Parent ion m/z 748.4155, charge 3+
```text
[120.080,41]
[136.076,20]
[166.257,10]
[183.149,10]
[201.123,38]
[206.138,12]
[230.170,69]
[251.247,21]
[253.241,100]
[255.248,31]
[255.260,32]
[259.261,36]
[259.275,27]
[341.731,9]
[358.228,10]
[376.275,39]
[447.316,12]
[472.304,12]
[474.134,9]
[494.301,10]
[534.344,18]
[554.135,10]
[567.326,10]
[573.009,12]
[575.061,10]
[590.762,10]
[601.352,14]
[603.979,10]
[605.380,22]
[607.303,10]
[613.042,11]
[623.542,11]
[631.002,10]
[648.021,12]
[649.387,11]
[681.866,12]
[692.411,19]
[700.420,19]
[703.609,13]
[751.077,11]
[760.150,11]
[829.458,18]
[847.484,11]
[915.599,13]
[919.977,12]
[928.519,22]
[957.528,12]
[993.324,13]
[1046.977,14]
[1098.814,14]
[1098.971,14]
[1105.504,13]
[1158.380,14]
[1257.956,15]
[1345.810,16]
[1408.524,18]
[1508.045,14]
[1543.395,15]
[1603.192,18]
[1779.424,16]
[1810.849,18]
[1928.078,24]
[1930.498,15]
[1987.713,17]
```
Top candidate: DINK(+229.16)EVYEFLASASAK(+229.16)
Confidence: 0.99
Close rivals: nothing close
Elemental formula: C96[13C]8H165N21[15N]2O31
Precursor mass error: -0.2 ppm
Explained intensity: 30%
Source protein: Aconitate hydratase, mitochondrial (MGAL_10B008954, A0A8B6CGZ3)
Protein positions: 147-162
Organism: Mytilus galloprovincialis
Measured neutral mass: 2242.225 Da
Residues the ladder does not order: D1-K4, Y7-A11
Matched peaks:
```text
[120.080,41] imm(F)
[136.076,20] imm(Y)
[166.257,10] unknown
[183.149,10] unknown
[201.123,38] a(2)
[206.138,12] unknown
[230.170,69] whole tag
[251.247,21] unknown
[253.241,100] unknown
[255.248,31] unknown
[255.260,32] unknown
[259.261,36] unknown
[259.275,27] unknown
[341.731,9] unknown
[358.228,10] unknown
[376.275,39] y(1)
[447.316,12] y(2)
[472.304,12] unknown
[474.134,9] unknown
[494.301,10] unknown
[534.344,18] y(3)
[554.135,10] unknown
[567.326,10] unknown
[573.009,12] unknown
[575.061,10] unknown
[590.762,10] unknown
[601.352,14] internal NK(+229.16)E
[603.979,10] unknown
[605.380,22] y(4)
[607.303,10] unknown
[613.042,11] unknown
[623.542,11] unknown
[631.002,10] unknown
[648.021,12] unknown
[649.387,11] unknown
[681.866,12] unknown
[692.411,19] y(5)
[700.420,19] b(4)
[703.609,13] unknown
[751.077,11] unknown
[760.150,11] unknown
[829.458,18] b(5)
[847.484,11] unknown
[915.599,13] unknown
[919.977,12] unknown
[928.519,22] b(6)
[957.528,12] unknown
[993.324,13] unknown
[1046.977,14] unknown
[1098.814,14] unknown
[1098.971,14] unknown
[1105.504,13] unknown
[1158.380,14] unknown
[1257.956,15] unknown
[1345.810,16] unknown
[1408.524,18] unknown
[1508.045,14] unknown
[1543.395,15] unknown
[1603.192,18] unknown
[1779.424,16] unknown
[1810.849,18] unknown
[1928.078,24] unknown
[1930.498,15] unknown
[1987.713,17] unknown
```

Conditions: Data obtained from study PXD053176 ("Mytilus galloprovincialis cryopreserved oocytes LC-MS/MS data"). Sampled organism(s): Mytilus galloprovincialis. The proteins were cleaved with trypsin. Measured on LTQ Orbitrap Elite.